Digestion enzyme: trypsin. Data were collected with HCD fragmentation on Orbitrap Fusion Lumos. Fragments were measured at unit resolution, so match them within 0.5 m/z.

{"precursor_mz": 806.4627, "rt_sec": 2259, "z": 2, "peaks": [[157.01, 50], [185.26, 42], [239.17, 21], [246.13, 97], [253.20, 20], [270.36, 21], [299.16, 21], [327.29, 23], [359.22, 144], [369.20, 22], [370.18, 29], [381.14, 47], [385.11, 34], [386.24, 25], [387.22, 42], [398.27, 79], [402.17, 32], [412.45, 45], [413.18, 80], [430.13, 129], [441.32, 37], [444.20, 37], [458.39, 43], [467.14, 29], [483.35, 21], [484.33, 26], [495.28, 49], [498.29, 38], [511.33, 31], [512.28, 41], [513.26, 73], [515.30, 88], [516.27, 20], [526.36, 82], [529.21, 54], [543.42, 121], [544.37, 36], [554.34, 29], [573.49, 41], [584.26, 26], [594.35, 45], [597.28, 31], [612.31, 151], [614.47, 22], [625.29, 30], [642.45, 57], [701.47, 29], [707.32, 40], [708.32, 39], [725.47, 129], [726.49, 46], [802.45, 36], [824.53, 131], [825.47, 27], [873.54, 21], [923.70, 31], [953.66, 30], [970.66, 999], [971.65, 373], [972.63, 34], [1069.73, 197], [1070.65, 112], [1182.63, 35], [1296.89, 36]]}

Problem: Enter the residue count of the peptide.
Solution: 15 amino acid residues.

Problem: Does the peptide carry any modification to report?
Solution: No, there is none to report.

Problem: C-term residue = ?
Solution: Lysine [K].

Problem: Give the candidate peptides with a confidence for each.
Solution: AIMNLVPATQDVIVK (99%)

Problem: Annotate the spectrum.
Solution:
mz,ion
970.66,y9
971.65,y9 13C
1069.73,y10
359.22,y3
430.13,b4
543.42,b5
1070.65,y10 13C
246.13,y2
515.30,a5
526.36,b5-NH3
413.18,b4-NH3
642.45,b6
412.45,b4-H2O
458.39,y4
185.26,b2
573.49,y5
441.32,y4-NH3
802.45,y7
544.37,b5 13C
1296.89,y12
1182.63,y11
953.66,y9-NH3
625.29,b6-NH3
701.47,y6
614.47,a6
873.54,y8

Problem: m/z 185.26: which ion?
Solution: The annotation at m/z 185.26 is b2, which stands for the first 2 residues (AI), charge 1+.